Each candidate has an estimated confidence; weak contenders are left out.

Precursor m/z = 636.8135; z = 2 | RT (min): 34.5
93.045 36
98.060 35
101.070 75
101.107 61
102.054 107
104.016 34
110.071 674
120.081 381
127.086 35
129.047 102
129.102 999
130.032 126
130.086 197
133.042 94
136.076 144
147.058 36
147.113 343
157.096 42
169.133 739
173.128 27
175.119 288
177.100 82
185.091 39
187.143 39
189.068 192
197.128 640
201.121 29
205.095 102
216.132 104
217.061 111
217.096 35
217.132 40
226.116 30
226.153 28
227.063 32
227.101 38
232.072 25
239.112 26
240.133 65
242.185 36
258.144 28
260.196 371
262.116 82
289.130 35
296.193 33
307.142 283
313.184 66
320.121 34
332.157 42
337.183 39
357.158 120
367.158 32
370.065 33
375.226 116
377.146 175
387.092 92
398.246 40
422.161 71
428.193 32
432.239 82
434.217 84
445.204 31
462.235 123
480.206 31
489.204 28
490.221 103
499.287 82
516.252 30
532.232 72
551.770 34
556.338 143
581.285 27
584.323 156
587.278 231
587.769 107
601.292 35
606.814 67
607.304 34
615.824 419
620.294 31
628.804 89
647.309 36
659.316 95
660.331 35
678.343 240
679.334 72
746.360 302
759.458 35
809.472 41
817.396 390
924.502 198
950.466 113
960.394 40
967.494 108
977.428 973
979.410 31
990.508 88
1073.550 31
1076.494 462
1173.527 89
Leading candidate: VPVC[Carbamidomethyl]ASC[Carbamidomethyl]GGPIR - 99%
PTMs: carbamidomethylation on C4 and carbamidomethylation on C7
Calculated mass: 1271.6115 Da
Explained intensity: 32%
Cleavages seen: 6 of 11
Source protein: PDZ and LIM domain protein Zasp (DPMN_030916, A0A9D4RGT9)
Residues: 291-302
Order taken from the database: S6-I11
Assigned peaks: 977.428 -> y9, 169.133 -> a2, 197.128 -> b2, 1076.494 -> y10, 817.396 -> y8, 746.360 -> y7, 175.119 -> y1, 587.278 -> y11++, 357.158 -> int PVC[Carbamidomethyl], 133.042 -> Imm-C(cam), 960.394 -> y9-NH3, 296.193 -> b3, 428.193 -> int PVC[Carbamidomethyl]A

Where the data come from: Taxonomy: Dreissena polymorpha. Digestion: trypsin. Spectra from Q Exactive.